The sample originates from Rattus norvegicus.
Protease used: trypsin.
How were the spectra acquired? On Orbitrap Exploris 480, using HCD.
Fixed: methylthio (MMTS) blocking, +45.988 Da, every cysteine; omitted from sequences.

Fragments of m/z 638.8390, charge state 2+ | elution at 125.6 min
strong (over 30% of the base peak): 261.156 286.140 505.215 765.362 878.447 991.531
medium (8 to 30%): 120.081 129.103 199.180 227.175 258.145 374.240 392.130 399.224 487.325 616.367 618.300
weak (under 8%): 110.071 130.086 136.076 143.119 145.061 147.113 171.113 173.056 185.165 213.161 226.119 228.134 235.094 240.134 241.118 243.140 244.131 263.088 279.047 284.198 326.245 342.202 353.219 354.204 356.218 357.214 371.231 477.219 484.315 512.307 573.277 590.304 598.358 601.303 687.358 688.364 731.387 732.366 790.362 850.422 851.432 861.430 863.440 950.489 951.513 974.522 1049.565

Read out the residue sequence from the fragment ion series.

In neutral form, the 2+ precursor at m/z 638.8390 has a mass of 1275.663 Da.

y ions: C-terminus first, starting mass water plus a proton (19.018):
y1 147.113: +128.095 = K
y2 261.156: +114.043 = N
y3 374.240: +113.084 = L/I
y4 487.325: +113.085 = L/I
y5 616.367: +129.042 = E
y6 765.362: +148.995 = C(+45.99)
y7 878.447: +113.085 = L/I
y8 991.531: +113.084 = L/I
Intact peptide (MH+) less the final y ion: 285.14 = a gap that may be E + R, or V + W (this step gives no order)

b-ion series, N-terminus onward, starting at 1.007 (a proton):
b2 173.056: +172.049 = a gap that may be D + G (this step gives no order)
b3 286.140: +113.084 = L/I
b4 399.224: +113.084 = L/I
b5 512.307: +113.083 = L/I

Reading, N- to C-terminus: [172.049]LLLCELLNK (unresolved stretches are given as masses). L is written for L/I.

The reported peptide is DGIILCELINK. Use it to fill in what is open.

The gap of 172.049 is DG, calculated 172.048.
Calculated mass 1275.657 Da; observed 1275.663 Da.

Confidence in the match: 99%
Fragment matches: y1-H2O = 129.10 | y1-NH3 = 130.09 | int. GI-CO = 143.12 | a2 = 145.06 | y1 = 147.11 | int. GI = 171.11 | b2 = 173.06 | int. IN = 228.13 | int. LC-CO = 235.09 | y2-NH3 = 244.13 | a3 = 258.15 | y2 = 261.16 | int. LC = 263.09 | int. CE = 279.05 | int. GII = 284.20 | b3 = 286.14 | int. ELI = 356.22 | y3-NH3 = 357.21 | a4 = 371.23 | y3 = 374.24 | int. LCE = 392.13 | b4 = 399.22 | a5 = 484.32 | y4 = 487.33 | int. ILCE = 505.22 | b5 = 512.31 | y5-H2O = 598.36 | y5 = 616.37 | y6 = 765.36 | y7 = 878.45 | y8 = 991.53
Probable co-eluting peptide: LLVVYPWTQR (2+), giving b2 = 227.18 | b3 = 326.25 | y4 = 590.30 | y5 = 687.36 | y6 = 850.42